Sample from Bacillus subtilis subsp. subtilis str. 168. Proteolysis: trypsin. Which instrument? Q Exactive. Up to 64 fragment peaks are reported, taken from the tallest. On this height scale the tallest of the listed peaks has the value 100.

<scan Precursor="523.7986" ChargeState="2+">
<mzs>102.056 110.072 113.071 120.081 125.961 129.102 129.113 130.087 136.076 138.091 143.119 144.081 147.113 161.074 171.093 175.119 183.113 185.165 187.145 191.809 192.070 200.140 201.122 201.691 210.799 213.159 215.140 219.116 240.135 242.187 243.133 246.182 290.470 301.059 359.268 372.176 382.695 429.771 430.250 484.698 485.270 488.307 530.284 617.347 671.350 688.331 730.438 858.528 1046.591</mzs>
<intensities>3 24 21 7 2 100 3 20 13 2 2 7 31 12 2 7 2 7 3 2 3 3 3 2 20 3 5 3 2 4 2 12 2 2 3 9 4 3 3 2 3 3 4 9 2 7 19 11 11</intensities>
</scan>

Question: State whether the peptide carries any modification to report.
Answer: Modifications to report: none.

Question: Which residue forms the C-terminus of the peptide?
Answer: K, lysine.

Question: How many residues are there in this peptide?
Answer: Number of residues: 9.

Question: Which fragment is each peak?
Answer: y1 +K = 147.113, y2 +V = 246.182, y3 +I = 359.268, y4 +E = 488.307, y5 +E = 617.347, y6 +L = 730.438, y7 +K = 858.528, y7++ = 429.771, b4 = 430.250, b6 +EE = 688.331, y1-H2O = 129.102, y1-NH3 = 130.087, a2 = 161.074, parent = 1046.591, internal-LEE = 372.176, immonium E = 102.056

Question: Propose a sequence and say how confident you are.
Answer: GMKLEEIVK
Certainty: firm, 99%